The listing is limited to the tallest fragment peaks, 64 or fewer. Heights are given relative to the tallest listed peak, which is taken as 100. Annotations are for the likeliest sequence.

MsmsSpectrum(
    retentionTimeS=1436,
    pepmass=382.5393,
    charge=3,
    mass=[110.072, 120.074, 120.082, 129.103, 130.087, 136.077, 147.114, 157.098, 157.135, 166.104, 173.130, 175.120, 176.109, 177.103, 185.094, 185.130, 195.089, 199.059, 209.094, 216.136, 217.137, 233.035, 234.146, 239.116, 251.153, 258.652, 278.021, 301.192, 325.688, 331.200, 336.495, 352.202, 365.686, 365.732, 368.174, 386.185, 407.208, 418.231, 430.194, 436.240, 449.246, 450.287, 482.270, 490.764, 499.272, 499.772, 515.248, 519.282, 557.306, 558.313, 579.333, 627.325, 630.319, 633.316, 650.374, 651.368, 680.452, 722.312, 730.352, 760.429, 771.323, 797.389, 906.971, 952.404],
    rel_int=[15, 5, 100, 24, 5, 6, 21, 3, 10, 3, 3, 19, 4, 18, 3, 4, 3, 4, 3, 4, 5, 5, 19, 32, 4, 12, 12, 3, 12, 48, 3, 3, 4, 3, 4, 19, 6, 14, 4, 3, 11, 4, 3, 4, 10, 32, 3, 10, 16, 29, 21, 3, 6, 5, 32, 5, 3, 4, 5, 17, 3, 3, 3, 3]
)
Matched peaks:
* 110.072 = Imm-H
* 120.082 = Imm-F
* 129.103 = y1-18
* 130.087 = y1-17
* 147.114 = y1
* 157.098 = y3-18^2
* 166.104 = y3^2
* 185.094 = internal SP
* 216.136 = y2-18
* 234.146 = y2
* 239.116 = internal TH
* 251.153 = internal HI
* 331.200 = y3
* 352.202 = internal THI
* 368.174 = b3-18
* 386.185 = b3
* 418.231 = y4
* 449.246 = y8^2
* 490.764 = y9-18^2
* 499.272 = b4
* 499.772 = y9^2
* 519.282 = y5
* 627.325 = b5
* 630.319 = y6-17
* 760.429 = y7
Peptide: FTHIQTSPSK (99%)
Modifications: none; Formula: C51H80N14O16; Calculated mass: 1144.5877 Da; Precursor error: +7.3 ppm; Bonds covered: 9 of 9; Protein's organism: Homo sapiens; Order not shown by the fragments: none

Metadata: The biological material was derived from Homo sapiens. The fragmentation method was HCD.